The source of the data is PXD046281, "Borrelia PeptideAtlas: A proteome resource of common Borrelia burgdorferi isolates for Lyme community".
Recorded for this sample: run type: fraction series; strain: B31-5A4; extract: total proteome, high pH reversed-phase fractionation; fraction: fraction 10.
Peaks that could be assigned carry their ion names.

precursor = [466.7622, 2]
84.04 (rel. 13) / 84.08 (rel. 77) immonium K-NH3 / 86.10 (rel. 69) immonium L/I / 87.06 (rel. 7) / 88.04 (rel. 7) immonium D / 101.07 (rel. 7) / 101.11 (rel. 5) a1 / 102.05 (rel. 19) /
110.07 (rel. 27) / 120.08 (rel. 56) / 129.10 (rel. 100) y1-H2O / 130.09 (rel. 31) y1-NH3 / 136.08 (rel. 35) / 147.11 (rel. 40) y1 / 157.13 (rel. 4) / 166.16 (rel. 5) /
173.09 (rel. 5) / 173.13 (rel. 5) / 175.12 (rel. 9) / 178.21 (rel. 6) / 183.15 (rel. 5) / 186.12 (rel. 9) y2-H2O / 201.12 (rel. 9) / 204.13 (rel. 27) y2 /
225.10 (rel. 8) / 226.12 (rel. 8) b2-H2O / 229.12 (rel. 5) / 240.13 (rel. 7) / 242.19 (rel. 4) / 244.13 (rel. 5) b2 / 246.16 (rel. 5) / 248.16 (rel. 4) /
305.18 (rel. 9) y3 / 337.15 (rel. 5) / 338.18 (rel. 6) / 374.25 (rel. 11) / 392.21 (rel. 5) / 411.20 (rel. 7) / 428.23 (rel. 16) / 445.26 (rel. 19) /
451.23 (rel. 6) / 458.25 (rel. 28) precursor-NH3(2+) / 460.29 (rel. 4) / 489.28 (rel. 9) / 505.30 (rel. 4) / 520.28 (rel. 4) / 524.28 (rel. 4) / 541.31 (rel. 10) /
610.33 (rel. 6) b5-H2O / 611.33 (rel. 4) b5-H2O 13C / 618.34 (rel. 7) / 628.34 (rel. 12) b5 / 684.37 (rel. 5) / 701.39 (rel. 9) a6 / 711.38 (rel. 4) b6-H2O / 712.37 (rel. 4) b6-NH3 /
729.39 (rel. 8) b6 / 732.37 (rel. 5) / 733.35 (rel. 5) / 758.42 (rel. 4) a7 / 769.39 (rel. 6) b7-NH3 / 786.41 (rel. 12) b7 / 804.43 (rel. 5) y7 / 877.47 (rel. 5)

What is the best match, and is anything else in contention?
KDRIN[+0.9840]TGK
Probability: 99%
Other candidates: none

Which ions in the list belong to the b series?
b2, b5, b6 and b7.

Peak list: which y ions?
y1, y2, y3 and y7.

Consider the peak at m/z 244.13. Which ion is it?
m/z 244.13, ion b2, the first 2 residues (KD), charge 1+.